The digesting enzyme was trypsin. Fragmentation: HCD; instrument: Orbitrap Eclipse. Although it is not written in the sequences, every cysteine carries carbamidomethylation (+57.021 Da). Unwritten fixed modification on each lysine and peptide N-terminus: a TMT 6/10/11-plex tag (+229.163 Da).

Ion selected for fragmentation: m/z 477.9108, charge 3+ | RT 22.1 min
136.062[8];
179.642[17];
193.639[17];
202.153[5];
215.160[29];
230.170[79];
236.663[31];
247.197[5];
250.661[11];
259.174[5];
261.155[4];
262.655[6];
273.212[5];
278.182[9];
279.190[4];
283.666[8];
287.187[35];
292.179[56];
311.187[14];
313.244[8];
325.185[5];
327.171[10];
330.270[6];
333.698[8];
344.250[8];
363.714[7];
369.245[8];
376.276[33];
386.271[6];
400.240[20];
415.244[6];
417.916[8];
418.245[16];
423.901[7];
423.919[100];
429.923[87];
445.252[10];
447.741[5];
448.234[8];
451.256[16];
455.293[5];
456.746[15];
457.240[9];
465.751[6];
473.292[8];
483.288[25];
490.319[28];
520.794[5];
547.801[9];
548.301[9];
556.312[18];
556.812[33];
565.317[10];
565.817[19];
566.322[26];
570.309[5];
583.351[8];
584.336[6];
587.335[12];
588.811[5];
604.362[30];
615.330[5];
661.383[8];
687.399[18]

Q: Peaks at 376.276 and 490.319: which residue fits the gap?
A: Peak-to-peak difference 114.043; matches asparagine (N), residue mass 114.043.

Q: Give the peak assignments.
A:
y1	376.276
y2	490.319
y3	604.362
b1	386.271
b1++	193.639
b2++	250.661
y2-NH3	473.292
y3-NH3	587.335
y4-CH4SO	687.399
b2-NH3	483.288
b3-H3PO4	583.351
b3-H3PO4++	292.179
p-H3PO4+++	445.252
intact tag	230.170

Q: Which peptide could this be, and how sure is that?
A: RNT[+79.9663]M[+15.9949]NNK [0.99]

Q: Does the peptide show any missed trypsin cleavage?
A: Yes; the enzyme missed 1, after R1.

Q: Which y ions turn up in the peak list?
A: y1, y2 and y3.

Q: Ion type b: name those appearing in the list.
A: b1 and b2.

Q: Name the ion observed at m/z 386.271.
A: Ion b1 is the peak at m/z 386.271: the first residue (R), charge 1+.